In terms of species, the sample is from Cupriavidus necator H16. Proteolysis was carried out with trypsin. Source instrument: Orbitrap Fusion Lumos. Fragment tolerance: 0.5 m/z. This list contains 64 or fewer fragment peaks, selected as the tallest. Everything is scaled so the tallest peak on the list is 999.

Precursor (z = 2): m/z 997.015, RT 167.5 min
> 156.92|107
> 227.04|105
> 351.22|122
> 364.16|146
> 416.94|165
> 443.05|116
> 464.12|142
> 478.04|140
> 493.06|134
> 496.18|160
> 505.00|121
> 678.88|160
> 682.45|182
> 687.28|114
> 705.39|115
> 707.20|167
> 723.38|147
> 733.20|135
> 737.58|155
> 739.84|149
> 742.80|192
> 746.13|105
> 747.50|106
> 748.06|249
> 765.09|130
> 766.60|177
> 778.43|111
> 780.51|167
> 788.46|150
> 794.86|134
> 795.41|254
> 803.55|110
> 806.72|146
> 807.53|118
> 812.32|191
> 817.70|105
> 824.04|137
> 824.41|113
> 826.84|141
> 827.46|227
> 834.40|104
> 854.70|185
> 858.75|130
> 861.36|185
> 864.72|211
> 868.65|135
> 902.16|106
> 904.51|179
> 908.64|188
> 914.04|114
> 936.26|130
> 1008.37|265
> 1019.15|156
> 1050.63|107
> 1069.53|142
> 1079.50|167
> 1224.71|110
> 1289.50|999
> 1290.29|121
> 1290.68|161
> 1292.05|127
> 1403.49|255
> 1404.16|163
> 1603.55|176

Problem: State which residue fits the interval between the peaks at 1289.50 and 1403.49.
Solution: A residue mass of 114.04, that of asparagine (N), matches the observed gap of 113.99.

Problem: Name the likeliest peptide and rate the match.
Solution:
- LLYEANPIAFLMEQAGGR, probability 0.99

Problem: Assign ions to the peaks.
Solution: [(1289.50, "y12"), (1008.37, "y9"), (1403.49, "y13"), (748.06, "y7"), (861.36, "y8"), (1603.55, "y15"), (1079.50, "y10"), (687.28, "b6-NH3"), (156.92, "y1-H2O"), (227.04, "b2")]

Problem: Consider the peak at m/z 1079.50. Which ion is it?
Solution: The ion observed at m/z 1079.50 is y10. It represents the last 10 residues (AFLMEQAGGR), charge 1+.

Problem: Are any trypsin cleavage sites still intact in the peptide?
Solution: None were missed.